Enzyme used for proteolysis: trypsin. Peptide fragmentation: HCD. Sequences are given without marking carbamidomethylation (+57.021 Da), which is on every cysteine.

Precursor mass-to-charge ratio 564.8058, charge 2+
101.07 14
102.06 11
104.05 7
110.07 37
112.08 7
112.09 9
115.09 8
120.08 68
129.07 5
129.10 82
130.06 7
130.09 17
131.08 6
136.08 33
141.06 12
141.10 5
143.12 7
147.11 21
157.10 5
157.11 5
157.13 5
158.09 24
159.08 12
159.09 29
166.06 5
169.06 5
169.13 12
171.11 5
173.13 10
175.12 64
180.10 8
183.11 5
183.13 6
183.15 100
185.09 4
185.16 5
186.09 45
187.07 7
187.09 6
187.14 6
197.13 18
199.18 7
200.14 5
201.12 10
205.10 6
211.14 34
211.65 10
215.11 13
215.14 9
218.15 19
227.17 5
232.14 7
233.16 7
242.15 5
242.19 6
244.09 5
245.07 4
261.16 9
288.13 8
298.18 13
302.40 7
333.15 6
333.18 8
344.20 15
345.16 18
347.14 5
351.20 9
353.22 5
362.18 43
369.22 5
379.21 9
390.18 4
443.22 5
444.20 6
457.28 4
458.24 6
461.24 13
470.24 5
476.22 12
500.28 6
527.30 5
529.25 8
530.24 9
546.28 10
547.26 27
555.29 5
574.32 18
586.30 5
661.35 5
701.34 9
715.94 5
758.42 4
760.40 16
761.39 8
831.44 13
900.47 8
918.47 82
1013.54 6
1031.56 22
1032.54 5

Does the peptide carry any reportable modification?
No, there is none to report.

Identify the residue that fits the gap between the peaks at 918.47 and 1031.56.
A gap of 113.09 fits leucine or isoleucine (L/I), residue mass 113.08.

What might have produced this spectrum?
PLSAWLQDAK, high, 99%

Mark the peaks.
101.07,imm Q
129.10,y1-H2O
130.09,y1-NH3
147.11,y1
159.09,imm W
183.15,a2
200.14,y2-H2O
201.12,y2-NH3
211.14,b2
218.15,y2
298.18,b3
333.18,y3
345.16,int SAW
351.20,b4-H2O
369.22,b4
443.22,y4-H2O
444.20,y4-NH3
458.24,int LSAW
461.24,y4
527.30,a5
555.29,b5
574.32,y5
760.40,y6
761.39,y6 iso1
831.44,y7
900.47,y8-H2O
918.47,y8
1013.54,y9-H2O
1031.56,y9

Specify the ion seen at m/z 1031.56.
Ion y9 is the peak at m/z 1031.56: the last 9 residues (LSAWLQDAK), charge 1+.

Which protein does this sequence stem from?
Plectin (Plec, Q9QXS1, Mus musculus), residues 1363 to 1372.